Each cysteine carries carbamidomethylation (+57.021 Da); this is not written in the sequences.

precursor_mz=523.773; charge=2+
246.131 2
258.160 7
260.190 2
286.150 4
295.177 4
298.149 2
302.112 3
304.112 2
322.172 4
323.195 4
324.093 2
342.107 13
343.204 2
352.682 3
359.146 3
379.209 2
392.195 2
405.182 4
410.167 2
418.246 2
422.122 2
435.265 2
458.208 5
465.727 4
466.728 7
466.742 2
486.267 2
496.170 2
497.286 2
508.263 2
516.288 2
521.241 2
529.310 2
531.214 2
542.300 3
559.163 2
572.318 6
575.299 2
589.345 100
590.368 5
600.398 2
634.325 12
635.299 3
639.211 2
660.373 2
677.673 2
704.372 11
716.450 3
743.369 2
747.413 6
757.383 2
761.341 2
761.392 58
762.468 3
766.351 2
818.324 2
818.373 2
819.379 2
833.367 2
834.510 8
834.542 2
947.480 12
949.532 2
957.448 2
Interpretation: VWGDPGIFR, 99%
PTMs: none
Theoretical neutral mass: 1045.5345 Da
Backbone bonds with an ion: 5 of 8
Order taken from the database: P5-G6, I7-R9
Labelled peaks:
246.131 2 none
258.160 7 a2
260.190 2 none
286.150 4 b2
295.177 4 y5²⁺
298.149 2 none
302.112 3 none
304.112 2 none
322.172 4 none
323.195 4 none
324.093 2 none
342.107 13 none
343.204 2 none
352.682 3 none
359.146 3 none
379.209 2 none
392.195 2 none
405.182 4 none
410.167 2 none
418.246 2 y3-NH3
422.122 2 none
435.265 2 y3
458.208 5 b4
465.727 4 y8-NH3²⁺
466.728 7 none
466.742 2 none
486.267 2 none
496.170 2 none
497.286 2 none
508.263 2 none
516.288 2 none
521.241 2 none
529.310 2 none
531.214 2 none
542.300 3 none
559.163 2 none
572.318 6 y5-NH3
575.299 2 none
589.345 100 y5
590.368 5 none
600.398 2 none
634.325 12 none
635.299 3 none
639.211 2 none
660.373 2 none
677.673 2 none
704.372 11 y6
716.450 3 none
743.369 2 none
747.413 6 none
757.383 2 none
761.341 2 none
761.392 58 y7
762.468 3 none
766.351 2 none
818.324 2 none
818.373 2 none
819.379 2 none
833.367 2 none
834.510 8 none
834.542 2 none
947.480 12 y8
949.532 2 none
957.448 2 none

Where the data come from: Taxon: Caulobacter vibrioides NA1000. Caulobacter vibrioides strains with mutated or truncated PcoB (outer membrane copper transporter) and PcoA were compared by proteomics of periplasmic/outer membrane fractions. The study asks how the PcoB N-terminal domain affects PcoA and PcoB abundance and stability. Sample conditions: strain: NA1000; medium: PYE. The digest was prepared with trypsin. The instrument used was timsTOF Pro.